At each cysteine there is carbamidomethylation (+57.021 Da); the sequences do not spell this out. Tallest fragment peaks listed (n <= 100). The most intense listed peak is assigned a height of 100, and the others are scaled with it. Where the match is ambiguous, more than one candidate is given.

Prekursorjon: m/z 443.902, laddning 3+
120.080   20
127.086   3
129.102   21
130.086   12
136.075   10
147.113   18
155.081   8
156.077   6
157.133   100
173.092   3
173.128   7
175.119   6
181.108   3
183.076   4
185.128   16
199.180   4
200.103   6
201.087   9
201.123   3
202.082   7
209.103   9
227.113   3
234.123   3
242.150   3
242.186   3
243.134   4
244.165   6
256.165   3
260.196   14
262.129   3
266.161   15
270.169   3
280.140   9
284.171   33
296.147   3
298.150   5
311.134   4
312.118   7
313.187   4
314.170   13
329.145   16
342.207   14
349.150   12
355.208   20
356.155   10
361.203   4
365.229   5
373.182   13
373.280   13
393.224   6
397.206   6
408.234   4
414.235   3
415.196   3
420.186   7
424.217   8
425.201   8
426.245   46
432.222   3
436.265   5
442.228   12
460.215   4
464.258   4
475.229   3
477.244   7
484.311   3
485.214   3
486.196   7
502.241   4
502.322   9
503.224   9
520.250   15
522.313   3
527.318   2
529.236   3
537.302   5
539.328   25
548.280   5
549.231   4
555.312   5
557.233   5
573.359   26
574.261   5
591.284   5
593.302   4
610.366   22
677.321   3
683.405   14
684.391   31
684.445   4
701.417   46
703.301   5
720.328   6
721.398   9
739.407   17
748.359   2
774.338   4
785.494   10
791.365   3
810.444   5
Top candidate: (+43.01)-KSNFAEALAAHK [near certain]
PTMs: carbamylation on the N-terminus
Monoisotopic mass: 1328.6837 Da
Explained intensity: 42%
Bond coverage: 9 of 11
Protein: Protein disulfide-isomerase (P4HB, P07237)
Precursor neutral mass: 1328.684 Da
Residues the ladder does not order: K1-N3
Ion assignments:
* 147.11 = y1
* 284.17 = y2
* 355.21 = y3
* 426.25 = y4
* 539.33 = y5
* 270.17 = y5++
* 610.37 = y6
* 739.41 = y7
* 810.44 = y8
* 373.18 = b3
* 520.25 = b4
* 591.28 = b5
* 296.15 = b5++
* 720.33 = b6
* 791.37 = b7
* 129.10 = y1-H2O
* 130.09 = y1-NH3
* 266.16 = y2-H2O
* 408.23 = y4-H2O
* 721.40 = y7-H2O
* 361.20 = y7-H2O++
* 356.16 = b3-NH3
* 502.24 = b4-H2O
* 503.22 = b4-NH3
* 574.26 = b5-NH3
* 703.30 = b6-NH3
* 774.34 = b7-NH3
* 256.17 = int(ALA)
* 280.14 = int(AAH)
* 314.17 = int(EAL)
* 349.15 = int(SNF)
* 393.22 = int(LAAH)
* 420.19 = int(SNFA)
* 120.08 = imm(F)

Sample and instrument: This sample is of Homo sapiens origin. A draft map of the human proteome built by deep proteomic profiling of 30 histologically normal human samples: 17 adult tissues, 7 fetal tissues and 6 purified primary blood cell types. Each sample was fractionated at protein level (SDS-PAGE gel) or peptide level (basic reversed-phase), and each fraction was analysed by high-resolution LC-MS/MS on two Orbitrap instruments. Sample conditions: clinical group: histologically normal; time: fetal; material: testis; extract: basic reversed-phase peptide fractionation; method: basic reversed-phase fractionation, LTQ Orbitrap Elite; fraction: 03. The proteins had been digested by trypsin. Peptides were fragmented with HCD.